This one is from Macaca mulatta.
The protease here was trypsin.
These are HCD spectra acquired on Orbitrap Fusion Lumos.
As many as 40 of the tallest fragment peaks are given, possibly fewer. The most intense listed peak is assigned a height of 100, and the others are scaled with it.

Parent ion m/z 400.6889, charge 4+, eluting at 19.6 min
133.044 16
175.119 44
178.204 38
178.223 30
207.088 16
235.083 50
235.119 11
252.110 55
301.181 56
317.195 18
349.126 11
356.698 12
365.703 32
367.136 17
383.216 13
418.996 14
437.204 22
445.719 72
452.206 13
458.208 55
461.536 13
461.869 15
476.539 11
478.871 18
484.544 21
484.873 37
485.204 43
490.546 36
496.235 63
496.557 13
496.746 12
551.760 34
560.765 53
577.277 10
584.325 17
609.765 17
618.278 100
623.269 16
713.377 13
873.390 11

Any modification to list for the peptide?
Yes. Modification list: carbamidomethylation on C7.

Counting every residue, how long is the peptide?
Residue count: 13.

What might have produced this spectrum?
1. INHDETC(+57.02)EQRAAR (confidence 0.99)

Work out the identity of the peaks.
y1 175.119; y3 317.195; y5++ 301.181; y6++ 365.703; y7++ 445.719; y9++ 560.765; y10++ 618.278; y11+++ 458.208; y5-NH3 584.325; y6-NH3 713.377; y6-H2O++ 356.698; y7-NH3++ 437.204; y9-H2O++ 551.760; y10-NH3++ 609.765; internal-NH 252.110; internal-NHD 367.136; immonium C(cam) 133.044

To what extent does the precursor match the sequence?
The computed m/z is 400.6878; the error is therefore +2.8 ppm.